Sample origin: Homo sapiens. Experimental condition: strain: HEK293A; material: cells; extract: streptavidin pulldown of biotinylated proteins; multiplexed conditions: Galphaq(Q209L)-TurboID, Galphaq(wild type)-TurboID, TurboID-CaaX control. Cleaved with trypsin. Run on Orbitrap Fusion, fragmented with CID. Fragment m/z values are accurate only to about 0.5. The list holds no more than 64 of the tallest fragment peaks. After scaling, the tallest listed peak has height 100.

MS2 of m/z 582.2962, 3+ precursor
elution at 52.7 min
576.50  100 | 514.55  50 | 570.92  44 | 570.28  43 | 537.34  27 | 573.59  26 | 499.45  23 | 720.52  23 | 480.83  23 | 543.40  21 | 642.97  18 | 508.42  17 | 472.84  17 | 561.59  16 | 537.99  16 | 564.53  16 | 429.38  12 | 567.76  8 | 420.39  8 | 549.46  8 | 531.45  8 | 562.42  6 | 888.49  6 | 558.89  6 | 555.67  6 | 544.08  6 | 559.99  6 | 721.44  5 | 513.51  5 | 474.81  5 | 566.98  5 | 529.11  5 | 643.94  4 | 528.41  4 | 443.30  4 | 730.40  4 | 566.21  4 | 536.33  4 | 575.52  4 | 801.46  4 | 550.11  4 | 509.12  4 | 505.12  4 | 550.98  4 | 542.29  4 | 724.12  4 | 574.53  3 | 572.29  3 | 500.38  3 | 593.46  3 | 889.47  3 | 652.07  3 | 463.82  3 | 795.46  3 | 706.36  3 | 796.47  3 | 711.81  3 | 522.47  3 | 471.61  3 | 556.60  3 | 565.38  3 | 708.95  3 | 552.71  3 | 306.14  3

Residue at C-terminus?
That is valine (V).

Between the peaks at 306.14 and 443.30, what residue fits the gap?
Between the peaks lies a gap of 137.16, matching histidine (H), for which the residue mass is 137.06.

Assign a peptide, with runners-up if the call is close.
1) [+304.2071]-GSSPSHSATSVHTSV (confidence 99%)

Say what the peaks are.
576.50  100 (precursor-H2O(3+)) | 514.55  50 (b13(3+)) | 570.92  44 (?) | 570.28  43 (?) | 537.34  27 (?) | 573.59  26 (?) | 499.45  23 (b8-H2O(2+)) | 720.52  23 (b12(2+) or b5) | 480.83  23 (b12(3+)) | 543.40  21 (b14(3+)) | 642.97  18 (b11-H2O(2+)) | 508.42  17 (b8(2+) or a3) | 472.84  17 (b7(2+)) | 561.59  16 (?) | 537.99  16 (?) | 564.53  16 (?) | 429.38  12 (b6(2+)) | 567.76  8 (?) | 420.39  8 (?) | 549.46  8 (?) | 531.45  8 (?) | 562.42  6 (?) | 888.49  6 (y9) | 558.89  6 (?) | 555.67  6 (?) | 544.08  6 (?) | 559.99  6 (?) | 721.44  5 (?) | 513.51  5 (?) | 474.81  5 (?) | 566.98  5 (?) | 529.11  5 (?) | 643.94  4 (?) | 528.41  4 (?) | 443.30  4 (y4) | 730.40  4 (y7) | 566.21  4 (?) | 536.33  4 (b3) | 575.52  4 (?) | 801.46  4 (y8) | 550.11  4 (?) | 509.12  4 (?) | 505.12  4 (?) | 550.98  4 (?) | 542.29  4 (y5) | 724.12  4 (?) | 574.53  3 (?) | 572.29  3 (?) | 500.38  3 (?) | 593.46  3 (?) | 889.47  3 (y9 M+1) | 652.07  3 (?) | 463.82  3 (?) | 795.46  3 (?) | 706.36  3 (?) | 796.47  3 (?) | 711.81  3 (?) | 522.47  3 (?) | 471.61  3 (?) | 556.60  3 (?) | 565.38  3 (?) | 708.95  3 (?) | 552.71  3 (?) | 306.14  3 (y3)

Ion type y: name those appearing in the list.
y3, y4, y5, y7, y8 and y9.

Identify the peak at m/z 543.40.
m/z: 543.40 | Ion: b14(3+) | Description: the first 14 residues (GSSPSHSATSVHTS), charge 3+